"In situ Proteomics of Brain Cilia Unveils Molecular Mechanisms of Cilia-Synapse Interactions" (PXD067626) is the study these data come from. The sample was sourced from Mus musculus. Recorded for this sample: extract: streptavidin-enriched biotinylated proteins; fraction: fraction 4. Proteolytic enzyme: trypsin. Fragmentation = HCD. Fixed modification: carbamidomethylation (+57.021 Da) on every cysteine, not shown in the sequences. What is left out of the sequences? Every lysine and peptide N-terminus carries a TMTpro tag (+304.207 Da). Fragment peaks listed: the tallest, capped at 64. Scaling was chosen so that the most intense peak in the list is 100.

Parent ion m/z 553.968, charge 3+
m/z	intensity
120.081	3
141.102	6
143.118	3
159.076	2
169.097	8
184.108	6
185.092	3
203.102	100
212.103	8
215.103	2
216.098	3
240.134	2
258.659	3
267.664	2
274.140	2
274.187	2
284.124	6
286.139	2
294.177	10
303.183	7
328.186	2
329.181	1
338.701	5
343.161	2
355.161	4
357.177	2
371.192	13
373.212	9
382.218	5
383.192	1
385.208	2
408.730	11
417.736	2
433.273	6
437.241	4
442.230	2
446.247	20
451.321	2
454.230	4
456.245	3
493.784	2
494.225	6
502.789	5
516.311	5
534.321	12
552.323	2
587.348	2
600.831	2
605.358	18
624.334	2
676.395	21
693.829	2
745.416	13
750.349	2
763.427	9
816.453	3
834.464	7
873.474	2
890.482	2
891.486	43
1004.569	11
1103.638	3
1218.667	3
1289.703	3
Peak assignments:
203.10	y2
891.49	b7
676.40	b4
605.36	b3
745.42	b5-H2O
371.19	y4
534.32	b2
1004.57	b8
763.43	b5
169.10	internal AP
834.46	b6
141.10	internal AP-CO
433.27	b1
284.12	internal DAP
516.31	b2-H2O
355.16	internal DAPA
816.45	b6-H2O
185.09	y2-H2O
1218.67	b10
1289.70	b11
216.10	internal SAG
1103.64	b9
385.21	internal GLVD
274.14	y3
215.10	internal VD
159.08	internal AS
587.35	b3-H2O
240.13	internal APA
442.23	y5
873.47	b7-H2O
286.14	internal VDA
328.19	internal LVD
329.18	internal SAGL
383.19	internal VDAP
ID: QTAASAGLVDAPAPS
P(correct): 99%
Not ruled out: none
Theoretical neutral mass: 1658.8800 Da
Intensity explained: 71%
Species: Mus musculus
Precursor neutral mass: 1658.882 Da
Peptide ends: one end was not made by the enzyme
Residues whose order the peaks leave open: P14-S15